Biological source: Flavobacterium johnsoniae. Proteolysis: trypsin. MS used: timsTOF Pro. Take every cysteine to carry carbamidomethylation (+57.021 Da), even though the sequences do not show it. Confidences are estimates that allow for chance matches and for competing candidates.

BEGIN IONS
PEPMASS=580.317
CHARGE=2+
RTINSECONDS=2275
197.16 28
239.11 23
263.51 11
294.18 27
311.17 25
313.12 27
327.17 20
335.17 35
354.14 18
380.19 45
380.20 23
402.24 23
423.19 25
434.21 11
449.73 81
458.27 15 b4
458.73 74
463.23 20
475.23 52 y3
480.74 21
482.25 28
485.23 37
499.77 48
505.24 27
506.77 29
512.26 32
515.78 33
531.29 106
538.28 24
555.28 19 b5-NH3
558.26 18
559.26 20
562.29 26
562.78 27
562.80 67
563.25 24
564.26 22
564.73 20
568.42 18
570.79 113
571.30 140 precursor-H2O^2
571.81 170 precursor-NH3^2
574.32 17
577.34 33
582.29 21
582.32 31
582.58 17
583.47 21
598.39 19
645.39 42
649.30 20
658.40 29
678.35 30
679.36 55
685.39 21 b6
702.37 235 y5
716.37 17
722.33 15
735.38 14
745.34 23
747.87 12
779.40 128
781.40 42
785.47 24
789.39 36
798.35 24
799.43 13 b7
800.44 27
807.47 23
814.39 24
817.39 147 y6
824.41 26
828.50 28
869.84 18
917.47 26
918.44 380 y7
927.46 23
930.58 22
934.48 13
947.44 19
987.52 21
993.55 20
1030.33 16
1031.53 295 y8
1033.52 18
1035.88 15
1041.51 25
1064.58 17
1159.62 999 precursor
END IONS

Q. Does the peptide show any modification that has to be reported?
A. No.

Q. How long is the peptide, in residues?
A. Length: 9 residues.

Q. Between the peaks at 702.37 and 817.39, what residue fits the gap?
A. A difference of 115.02 is observed; it matches aspartate (D), residue mass 115.03.

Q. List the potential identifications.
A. KLTDNINWR
Estimated confidence: 99%

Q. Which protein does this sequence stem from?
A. Iron complex outermembrane recepter protein (SAMN05444388_101451, A0A1M5GK54), residues 598 to 606; it is shared, with other genes numbering 1.

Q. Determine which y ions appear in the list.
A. y3, y5, y6, y7 and y8.